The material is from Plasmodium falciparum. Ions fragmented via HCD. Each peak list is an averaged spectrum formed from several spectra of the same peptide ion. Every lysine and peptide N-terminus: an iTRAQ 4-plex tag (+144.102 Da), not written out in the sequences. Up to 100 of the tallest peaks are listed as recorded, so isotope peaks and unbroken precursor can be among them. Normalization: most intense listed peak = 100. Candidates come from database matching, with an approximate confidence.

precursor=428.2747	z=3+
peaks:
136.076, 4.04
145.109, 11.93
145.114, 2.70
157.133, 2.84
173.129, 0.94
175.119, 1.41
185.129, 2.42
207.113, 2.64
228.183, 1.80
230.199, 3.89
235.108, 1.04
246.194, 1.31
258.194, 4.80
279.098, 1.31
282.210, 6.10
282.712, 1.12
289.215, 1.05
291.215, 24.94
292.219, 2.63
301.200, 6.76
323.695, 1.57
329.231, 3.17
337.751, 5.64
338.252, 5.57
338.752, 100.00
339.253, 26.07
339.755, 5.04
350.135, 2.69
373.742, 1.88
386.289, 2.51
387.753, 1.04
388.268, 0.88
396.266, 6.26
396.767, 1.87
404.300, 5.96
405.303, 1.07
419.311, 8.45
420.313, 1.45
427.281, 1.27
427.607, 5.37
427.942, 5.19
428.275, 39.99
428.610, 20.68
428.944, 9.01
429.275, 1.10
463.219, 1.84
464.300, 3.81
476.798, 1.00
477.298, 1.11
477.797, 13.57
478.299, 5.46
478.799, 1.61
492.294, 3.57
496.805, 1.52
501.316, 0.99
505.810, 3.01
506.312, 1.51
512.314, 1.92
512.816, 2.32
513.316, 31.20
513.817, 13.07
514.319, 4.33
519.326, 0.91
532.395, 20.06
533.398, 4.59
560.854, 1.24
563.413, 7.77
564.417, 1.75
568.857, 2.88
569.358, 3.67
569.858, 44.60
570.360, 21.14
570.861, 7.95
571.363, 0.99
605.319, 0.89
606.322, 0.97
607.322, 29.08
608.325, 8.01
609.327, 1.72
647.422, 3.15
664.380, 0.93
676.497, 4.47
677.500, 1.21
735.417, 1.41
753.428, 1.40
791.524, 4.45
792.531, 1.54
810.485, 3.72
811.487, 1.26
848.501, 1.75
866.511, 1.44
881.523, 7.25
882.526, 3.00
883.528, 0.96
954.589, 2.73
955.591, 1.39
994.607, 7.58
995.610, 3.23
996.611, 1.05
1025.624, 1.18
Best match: LAYDIKK (99%)
Residues the ladder does not order: none
Interpreted peaks: y3++ at 338.752; prec+++ at 428.275; y6++ at 513.316; b4 at 607.322; y3++ 13C at 339.253; y1 at 291.215; prec+++ 13C at 428.610; y5++ at 477.797; y6++ 13C at 513.817; whole tag at 145.109; prec+++ 13C2 at 428.944; b4 13C at 608.325; y2 at 563.413; y4++ at 396.266; y2++ at 282.210; y5++ 13C at 478.299; y3++ 13C2 at 339.755; b1 at 258.194; y3 at 676.497; y4 at 791.524; y6++ 13C2 at 514.319; Y immonium at 136.076; a1 at 230.199; a3 at 464.300; b3 at 492.294; b2 at 329.231; y5 at 954.589; internal AYD at 350.135; internal AY-CO at 207.113; y1 13C at 292.219; internal IK at 386.289; y4++ 13C at 396.767; internal AYDI at 463.219; y2 13C at 564.417; b4 13C2 at 609.327; y5++ 13C2 at 478.799; y4 13C at 792.531; b6++ at 496.805; y5 13C at 955.591; internal YD at 279.098; y3 13C at 677.500; y6 at 1025.624; y2++ 13C at 282.712; prec+++ 13C3 at 429.275; y4-NH3++ at 387.753; internal AY at 235.108; internal DIK at 501.316; internal YDIK at 664.380